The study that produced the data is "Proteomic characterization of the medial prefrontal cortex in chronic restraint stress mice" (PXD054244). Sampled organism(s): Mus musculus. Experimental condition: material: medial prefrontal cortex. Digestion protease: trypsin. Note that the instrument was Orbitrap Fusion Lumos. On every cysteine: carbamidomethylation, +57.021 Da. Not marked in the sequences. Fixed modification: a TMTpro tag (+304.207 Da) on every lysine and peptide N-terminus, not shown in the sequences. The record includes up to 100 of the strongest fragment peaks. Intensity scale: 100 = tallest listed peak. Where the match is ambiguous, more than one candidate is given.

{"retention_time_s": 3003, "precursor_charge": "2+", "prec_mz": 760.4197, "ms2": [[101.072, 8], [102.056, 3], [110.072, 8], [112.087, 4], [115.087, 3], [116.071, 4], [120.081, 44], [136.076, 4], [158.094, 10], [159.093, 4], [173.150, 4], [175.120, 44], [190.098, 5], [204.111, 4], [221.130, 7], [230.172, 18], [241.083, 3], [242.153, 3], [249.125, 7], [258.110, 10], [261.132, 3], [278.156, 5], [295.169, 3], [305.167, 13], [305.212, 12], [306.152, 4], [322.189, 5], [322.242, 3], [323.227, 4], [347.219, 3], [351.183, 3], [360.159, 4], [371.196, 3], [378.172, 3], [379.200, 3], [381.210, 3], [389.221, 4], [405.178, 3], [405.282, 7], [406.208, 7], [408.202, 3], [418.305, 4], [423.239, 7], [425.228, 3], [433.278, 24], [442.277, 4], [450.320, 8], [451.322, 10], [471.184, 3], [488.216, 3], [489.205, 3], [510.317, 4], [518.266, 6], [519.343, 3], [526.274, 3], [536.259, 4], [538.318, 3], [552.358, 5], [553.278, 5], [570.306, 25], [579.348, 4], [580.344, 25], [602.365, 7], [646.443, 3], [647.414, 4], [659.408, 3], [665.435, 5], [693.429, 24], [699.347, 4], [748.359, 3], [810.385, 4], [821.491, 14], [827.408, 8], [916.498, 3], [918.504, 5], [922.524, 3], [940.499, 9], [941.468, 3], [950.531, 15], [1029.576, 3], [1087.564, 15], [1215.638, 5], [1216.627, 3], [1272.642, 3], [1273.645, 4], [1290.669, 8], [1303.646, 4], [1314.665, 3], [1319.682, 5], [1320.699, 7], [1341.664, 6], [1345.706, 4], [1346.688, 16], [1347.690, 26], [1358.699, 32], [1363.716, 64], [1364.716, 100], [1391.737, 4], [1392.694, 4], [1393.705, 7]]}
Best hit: QFIQEFTFR
Confidence in the match: near certain
PTMs: only the fixed ones; Precursor mass error: +6.1 ppm; Cleavages seen: 8 of 8; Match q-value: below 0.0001; Protein match: Trafficking protein particle complex 8 (Trappc8, A0A286YCX6); Position in protein: 350-358; Observed mass: 1518.825 Da; Order not shown by the fragments: none
What each peak is: 101.07 (imm(Q)); 102.06 (imm(E)); 112.09 (imm(R-NH3)); 120.08 (imm(F)); 158.09 (y1-NH3); 175.12 (y1); 322.19 (y2); 371.20 (int IQE); 389.22 (int FIQ); 405.18 (int QEF); 405.28 (a1); 406.21 (y3-NH3); 423.24 (y3); 433.28 (b1); 518.27 (int FIQE); 553.28 (y4-NH3); 570.31 (y4); 580.34 (b2); 665.44 (a3); 693.43 (b3); 699.35 (y5); 810.39 (y6-NH3); 821.49 (b4); 827.41 (y6); 940.50 (y7); 950.53 (b5); 1087.56 (y8); 1345.71 (b8)